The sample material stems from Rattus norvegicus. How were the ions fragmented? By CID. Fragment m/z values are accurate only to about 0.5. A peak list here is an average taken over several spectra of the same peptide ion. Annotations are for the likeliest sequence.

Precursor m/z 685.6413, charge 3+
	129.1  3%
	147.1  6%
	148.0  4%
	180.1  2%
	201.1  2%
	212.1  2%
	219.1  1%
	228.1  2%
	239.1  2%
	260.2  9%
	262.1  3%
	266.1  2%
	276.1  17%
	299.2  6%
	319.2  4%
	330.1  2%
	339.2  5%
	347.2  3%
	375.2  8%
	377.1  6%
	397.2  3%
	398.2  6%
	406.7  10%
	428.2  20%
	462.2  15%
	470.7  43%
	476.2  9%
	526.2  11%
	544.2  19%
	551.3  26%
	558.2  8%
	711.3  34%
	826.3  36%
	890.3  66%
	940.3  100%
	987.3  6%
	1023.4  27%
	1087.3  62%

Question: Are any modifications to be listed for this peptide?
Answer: Yes, it has oxidation on M3, oxidation on M10 and carbamidomethylation on C13.

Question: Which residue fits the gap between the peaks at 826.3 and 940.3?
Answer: Difference 114.0, in line with asparagine (N) (residue mass 114.0).

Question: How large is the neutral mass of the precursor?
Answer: Evaluating 3 × (m/z − 1.00728) gives 2053.902 Da.

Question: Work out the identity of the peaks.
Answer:
* 147.1 = y1
* 260.2 = y2
* 276.1 = b3
* 375.2 = b4
* 428.2 = b8++
* 470.7 = y8++
* 476.2 = b5
* 544.2 = y9++
* 551.3 = y5
* 558.2 = b10++
* 711.3 = y6
* 826.3 = y7
* 890.3 = y15++
* 940.3 = y8
* 1087.3 = y9

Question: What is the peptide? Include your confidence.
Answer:
1. GAM[+15.9949]VTHQNIM[+15.9949]NDC[+57.0215]SGFIK, secure, 99%

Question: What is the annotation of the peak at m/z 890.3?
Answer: The signal at m/z 890.3 corresponds to y15++, namely the last 15 residues (VTHQNIMNDCSGFIK), charge 2+.

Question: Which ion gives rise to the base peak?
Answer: For m/z 940.3, the assignment is y8: the last 8 residues (NDCSGFIK), charge 1+.